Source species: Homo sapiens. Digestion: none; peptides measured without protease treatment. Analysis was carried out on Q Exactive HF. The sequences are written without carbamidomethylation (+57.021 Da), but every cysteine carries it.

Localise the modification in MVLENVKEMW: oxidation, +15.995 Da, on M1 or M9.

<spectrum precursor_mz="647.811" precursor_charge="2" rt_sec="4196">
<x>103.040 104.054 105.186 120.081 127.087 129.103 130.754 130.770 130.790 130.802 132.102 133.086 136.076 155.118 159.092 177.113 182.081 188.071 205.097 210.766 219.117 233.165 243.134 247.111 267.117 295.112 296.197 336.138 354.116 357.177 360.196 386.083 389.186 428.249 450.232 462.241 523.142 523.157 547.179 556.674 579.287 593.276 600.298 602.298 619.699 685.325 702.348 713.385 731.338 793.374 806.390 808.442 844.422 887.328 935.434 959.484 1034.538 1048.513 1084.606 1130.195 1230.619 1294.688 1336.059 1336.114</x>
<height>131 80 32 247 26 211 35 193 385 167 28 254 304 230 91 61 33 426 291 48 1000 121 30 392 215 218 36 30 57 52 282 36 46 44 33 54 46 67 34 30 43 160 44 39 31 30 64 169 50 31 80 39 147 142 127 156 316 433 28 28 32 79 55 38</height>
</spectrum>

Answer: M1 (M(ox)VLENVKEMW). Compatible with b2 at 247.111, b3 at 360.196 and y8 at 1048.513: M1. Not compatible: M9.

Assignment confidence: confident, 99%
Labelled peaks:
mz,ion
104.054,immonium M
159.092,immonium W
205.097,y1
219.117,a2
247.111,b2
296.197,b3-CH4SO
336.138,y2
357.177,int LEN
360.196,b3
389.186,int KEM
593.276,y4
685.325,b6-NH3
702.348,b6
806.390,y6
935.434,y7
959.484,b8
1048.513,y8